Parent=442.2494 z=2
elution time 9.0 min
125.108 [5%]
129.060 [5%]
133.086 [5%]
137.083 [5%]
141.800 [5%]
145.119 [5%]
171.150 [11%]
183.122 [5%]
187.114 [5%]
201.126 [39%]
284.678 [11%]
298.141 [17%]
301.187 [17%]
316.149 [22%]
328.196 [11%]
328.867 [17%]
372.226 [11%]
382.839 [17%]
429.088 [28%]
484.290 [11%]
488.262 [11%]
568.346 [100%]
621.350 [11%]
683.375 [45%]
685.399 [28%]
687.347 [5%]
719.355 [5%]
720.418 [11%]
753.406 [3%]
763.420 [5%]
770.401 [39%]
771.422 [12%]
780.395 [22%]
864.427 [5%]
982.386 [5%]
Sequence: LSDPVAPGK
Confidence in the match: confident
Mods: none; Chemical formula: C39H66N10O13; Monoisotopic mass: 882.4811 Da; Precursor mass error: +3.6 ppm; Share of listed intensity explained: 54%; Bond coverage: 5 of 8; Measured neutral mass: 882.484 Da
Peak identities: [(301.187, "y3"), (372.226, "y4"), (568.346, "y6"), (284.678, "y6²⁺"), (683.375, "y7"), (770.401, "y8"), (201.126, "b2"), (316.149, "b3"), (298.141, "b3-H2O")]

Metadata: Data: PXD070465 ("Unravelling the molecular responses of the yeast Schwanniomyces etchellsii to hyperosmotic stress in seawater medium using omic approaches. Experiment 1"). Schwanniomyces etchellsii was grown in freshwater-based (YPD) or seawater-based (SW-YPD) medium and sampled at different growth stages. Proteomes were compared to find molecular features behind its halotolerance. Conditions of this sample: organism: Schwanniomyces etchellsii; strain: CECT 11406; material: yeast cells. The digesting enzyme was trypsin. The instrument was TripleTOF 6600+.